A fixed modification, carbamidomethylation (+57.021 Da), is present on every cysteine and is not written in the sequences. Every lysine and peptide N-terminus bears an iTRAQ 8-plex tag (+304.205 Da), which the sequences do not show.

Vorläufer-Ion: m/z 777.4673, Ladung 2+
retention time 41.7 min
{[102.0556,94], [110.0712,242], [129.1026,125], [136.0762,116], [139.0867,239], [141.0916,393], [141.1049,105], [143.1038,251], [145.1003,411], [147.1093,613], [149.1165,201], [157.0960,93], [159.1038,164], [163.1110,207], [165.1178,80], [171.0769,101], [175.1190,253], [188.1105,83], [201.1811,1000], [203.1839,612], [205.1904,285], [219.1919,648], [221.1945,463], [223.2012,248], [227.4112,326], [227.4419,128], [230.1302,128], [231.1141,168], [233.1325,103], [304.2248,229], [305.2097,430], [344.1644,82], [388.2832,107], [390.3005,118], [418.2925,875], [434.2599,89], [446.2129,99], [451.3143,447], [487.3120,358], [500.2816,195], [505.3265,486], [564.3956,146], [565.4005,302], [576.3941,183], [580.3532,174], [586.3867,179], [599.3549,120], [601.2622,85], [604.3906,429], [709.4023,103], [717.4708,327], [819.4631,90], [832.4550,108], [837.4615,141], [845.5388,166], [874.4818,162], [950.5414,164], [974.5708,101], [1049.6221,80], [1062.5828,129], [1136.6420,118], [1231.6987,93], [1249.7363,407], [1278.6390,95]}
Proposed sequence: LSVLQEEK [0.80]; or ISVLQEEK [0.20]
Mass alone cannot separate the I and L versions.
Peak assignments (first sequence):
102.0556 immonium E
305.2097 tag ion
390.3005 a1+
418.2925 b1+
451.3143 y1+
487.3120 b2-H2O+
505.3265 b2+
576.3941 a3+
580.3532 y2+
586.3867 b3-H2O+
604.3906 b3+
709.4023 y3+
717.4708 b4+
819.4631 y4-H2O+
837.4615 y4+
845.5388 b5+
950.5414 y5+
974.5708 b6+
1049.6221 y6+
1136.6420 y7+

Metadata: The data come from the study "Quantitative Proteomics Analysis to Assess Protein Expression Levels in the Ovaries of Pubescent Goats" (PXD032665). Origin (species): Capra hircus. The protein sample was treated with trypsin for digestion. Tandem mass spectra were obtained on Q Exactive HF.